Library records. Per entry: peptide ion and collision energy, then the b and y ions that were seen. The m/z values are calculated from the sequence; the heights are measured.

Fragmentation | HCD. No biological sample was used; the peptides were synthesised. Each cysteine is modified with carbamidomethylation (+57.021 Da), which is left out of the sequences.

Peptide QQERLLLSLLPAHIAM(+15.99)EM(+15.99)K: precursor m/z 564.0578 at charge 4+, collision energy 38
147.113 42 y1
212.099 9 y3^2+
257.124 6 b2
271.638 12 b4^2+
294.148 55 y2
328.180 12 b5^2+
384.722 12 b6^2+
423.191 6 y3
446.207 67 y7^2+
481.725 15 y8^2+
484.780 9 b8^2+
530.252 100 y9^2+
542.268 24 b4
570.226 15 y4
586.794 30 y10^2+
623.355 3 y16^3+
641.263 64 y5
655.352 42 b5
686.852 3 y12^2+
754.347 45 y6
768.436 39 b6
881.520 3 b7
891.406 21 y7
934.528 21 y16^2+
962.443 21 y8
968.552 18 b8
1059.496 52 y9
1081.636 9 b9
1194.720 6 b10

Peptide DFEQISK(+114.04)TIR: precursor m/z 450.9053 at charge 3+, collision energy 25
175.119 20 y1
263.103 46 b2
288.203 18 y2
316.198 20 y4^2+
359.714 77 y5^2+
389.251 80 y3
392.145 17 b3
416.256 40 y6^2+
480.285 13 y7^2+
520.204 22 b4
544.807 53 y8^2+
618.341 11 y9^2+
631.389 29 y4
633.288 7 b5
718.421 100 y5
831.505 50 y6
959.563 3 y7

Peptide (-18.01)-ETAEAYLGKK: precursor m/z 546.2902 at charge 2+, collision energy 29
147.113 32 y1
213.087 8 b2
275.208 10 y2
284.124 17 b3
332.229 73 y3
340.211 5 y6^2+
404.732 24 y7^2+
413.167 73 b4
440.250 57 y8^2+
445.313 62 y4
484.204 77 b5
490.774 7 y9^2+
608.377 77 y5
647.267 24 b6
679.414 100 y6
760.351 4 b7
808.456 24 y7
879.493 8 y8

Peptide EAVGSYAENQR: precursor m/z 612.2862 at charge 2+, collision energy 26
175.119 3 y1
201.087 35 b2
300.155 11 b3
303.178 4 y2
357.177 4 b4
390.685 3 y6^2+
417.220 10 y3
434.201 4 y7^2+
444.209 3 b5
462.712 6 y8^2+
512.246 28 y9^2+
546.263 22 y4
547.765 2 y10^2+
607.272 2 b6
617.300 52 y5
678.309 2 b7
780.363 42 y6
867.396 29 y7
924.417 100 y8
1023.485 21 y9